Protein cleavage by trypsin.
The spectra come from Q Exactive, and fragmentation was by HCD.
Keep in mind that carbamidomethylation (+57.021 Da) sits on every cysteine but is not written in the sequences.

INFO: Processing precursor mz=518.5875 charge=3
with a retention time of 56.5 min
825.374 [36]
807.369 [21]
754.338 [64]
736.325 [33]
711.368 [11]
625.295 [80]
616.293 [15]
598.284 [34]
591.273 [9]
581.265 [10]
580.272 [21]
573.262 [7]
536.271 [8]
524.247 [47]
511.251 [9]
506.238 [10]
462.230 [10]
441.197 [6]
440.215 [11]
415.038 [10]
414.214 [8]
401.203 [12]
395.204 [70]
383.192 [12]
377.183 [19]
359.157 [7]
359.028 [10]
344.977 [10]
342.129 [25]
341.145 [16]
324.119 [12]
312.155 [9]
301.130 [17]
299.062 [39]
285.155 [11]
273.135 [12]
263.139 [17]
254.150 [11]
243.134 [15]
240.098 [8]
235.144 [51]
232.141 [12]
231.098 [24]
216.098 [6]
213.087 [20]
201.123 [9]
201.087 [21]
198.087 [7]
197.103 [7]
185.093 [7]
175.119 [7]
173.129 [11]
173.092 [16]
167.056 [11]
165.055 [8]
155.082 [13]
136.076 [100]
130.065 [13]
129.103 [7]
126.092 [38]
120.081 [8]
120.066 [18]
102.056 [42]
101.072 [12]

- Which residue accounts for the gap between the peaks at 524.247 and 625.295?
  Observed difference: 101.048. Matching residue: threonine (T). Residue mass: 101.048.

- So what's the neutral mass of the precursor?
  By the relation M = (m/z − 1.00728) × 3, M is 1552.741 Da.

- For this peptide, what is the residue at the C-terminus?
  Tyrosine (Y).

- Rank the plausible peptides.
  QSLEASLAETEGRY
Confidence: 0.99

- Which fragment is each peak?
  imm. Y (136.076), y5 (625.295), y3 (395.204), y6 (754.338), y4 (524.247), imm. E (102.056), y7 (825.374), b6-H2O (598.284), y6-H2O (736.325), internal ET (231.098), y7-H2O (807.369), internal EA (201.087), internal ET-H2O (213.087), internal EA-CO (173.092), b6 (616.293), internal LE (243.134), internal SLEA (401.203), a1 (101.072), internal SL-CO (173.129), b7-H2O (711.368), b4-H2O (440.215), y4-H2O (506.238), internal SL (201.123), b3-NH3 (312.155), b5-H2O (511.251), b2-H2O (198.087), b2 (216.098), b4-NH3 (441.197)

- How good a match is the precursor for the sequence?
  That is an error of +2.4 ppm, since the calculated m/z is 518.5862.

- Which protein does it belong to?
  Keratin, type I cytoskeletal 10 (KRT10, P13645), residues 387 to 400.

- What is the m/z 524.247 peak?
  Peak m/z 524.247 -> y4: the last 4 residues (EGRY), charge 1+.

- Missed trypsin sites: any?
  Count: 1. Location: after R13.